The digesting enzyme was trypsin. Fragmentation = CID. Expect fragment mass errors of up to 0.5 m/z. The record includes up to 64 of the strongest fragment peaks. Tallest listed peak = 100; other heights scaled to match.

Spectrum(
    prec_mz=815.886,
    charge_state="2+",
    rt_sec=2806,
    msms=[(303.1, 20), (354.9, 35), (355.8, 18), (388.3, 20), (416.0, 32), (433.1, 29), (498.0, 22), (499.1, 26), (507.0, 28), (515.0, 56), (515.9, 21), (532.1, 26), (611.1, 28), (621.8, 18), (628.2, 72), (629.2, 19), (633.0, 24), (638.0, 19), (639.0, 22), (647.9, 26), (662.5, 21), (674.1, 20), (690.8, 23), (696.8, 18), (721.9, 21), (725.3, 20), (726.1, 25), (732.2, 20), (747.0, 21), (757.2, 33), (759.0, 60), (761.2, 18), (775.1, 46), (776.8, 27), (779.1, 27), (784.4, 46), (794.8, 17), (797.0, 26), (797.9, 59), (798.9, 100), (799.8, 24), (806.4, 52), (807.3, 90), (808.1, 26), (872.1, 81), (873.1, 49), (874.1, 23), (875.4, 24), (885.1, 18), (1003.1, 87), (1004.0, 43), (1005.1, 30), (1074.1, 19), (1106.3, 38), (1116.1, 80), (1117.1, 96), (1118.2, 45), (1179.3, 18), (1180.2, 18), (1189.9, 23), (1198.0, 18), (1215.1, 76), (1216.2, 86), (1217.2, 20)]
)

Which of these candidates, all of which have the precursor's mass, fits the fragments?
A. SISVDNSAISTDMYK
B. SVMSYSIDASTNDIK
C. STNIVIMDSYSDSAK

Best fit: C
The b and y ion matches total 0 for A, 1 for B and 13 for C.

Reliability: confident
Fragment annotation:
303.1  b3
416.0  b4
498.0  b5-NH3
507.0  y5
515.0  b5
515.9  b5 isotope
611.1  b6-NH3
628.2  b6
629.2  b6 isotope
721.9  y13++
757.2  y7
759.0  b7
872.1  y8
873.1  y8 isotope
1003.1  y9
1004.0  y9 isotope
1106.3  b10-H2O
1116.1  y10
1215.1  y11